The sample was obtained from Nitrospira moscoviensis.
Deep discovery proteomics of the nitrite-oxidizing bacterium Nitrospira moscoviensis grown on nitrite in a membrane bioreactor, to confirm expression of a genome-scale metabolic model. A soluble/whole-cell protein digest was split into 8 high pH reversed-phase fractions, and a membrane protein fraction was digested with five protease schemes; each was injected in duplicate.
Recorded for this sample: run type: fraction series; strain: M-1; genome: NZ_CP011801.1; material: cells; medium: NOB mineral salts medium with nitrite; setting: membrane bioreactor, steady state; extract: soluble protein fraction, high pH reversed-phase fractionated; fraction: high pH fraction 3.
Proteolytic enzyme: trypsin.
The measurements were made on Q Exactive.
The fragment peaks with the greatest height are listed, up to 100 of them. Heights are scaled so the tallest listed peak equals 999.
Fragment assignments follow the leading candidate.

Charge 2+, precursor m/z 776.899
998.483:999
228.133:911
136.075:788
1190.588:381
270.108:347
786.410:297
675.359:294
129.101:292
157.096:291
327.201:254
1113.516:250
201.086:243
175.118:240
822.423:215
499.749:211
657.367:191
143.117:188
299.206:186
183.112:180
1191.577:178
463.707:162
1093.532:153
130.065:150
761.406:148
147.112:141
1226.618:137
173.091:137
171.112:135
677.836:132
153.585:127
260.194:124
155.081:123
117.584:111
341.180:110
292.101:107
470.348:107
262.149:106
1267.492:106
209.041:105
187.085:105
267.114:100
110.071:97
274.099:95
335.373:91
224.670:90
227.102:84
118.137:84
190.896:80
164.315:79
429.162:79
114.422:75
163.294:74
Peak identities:
y1 +R: 175.118
y7: 657.367
y8 +E: 786.410
y10 +PD: 998.483
y10²⁺: 499.749
y11 +D: 1113.516
y12 +I: 1226.618
b2 +GV: 157.096
b3 +A: 228.133
b4 +V: 327.201
a2: 129.101
a4: 299.206
Candidates: {"GVAVIDPDEGPLASGR": "99%"}
PTMs: none
Formula: C66H109N19O24
Calculated monoisotopic mass: 1551.7893 Da
Explained intensity: 41%
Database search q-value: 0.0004
Species: Nitrospira moscoviensis
Observed mass: 1551.783 Da
Order not shown by the fragments: G1-V2, P7-D8, G10-G15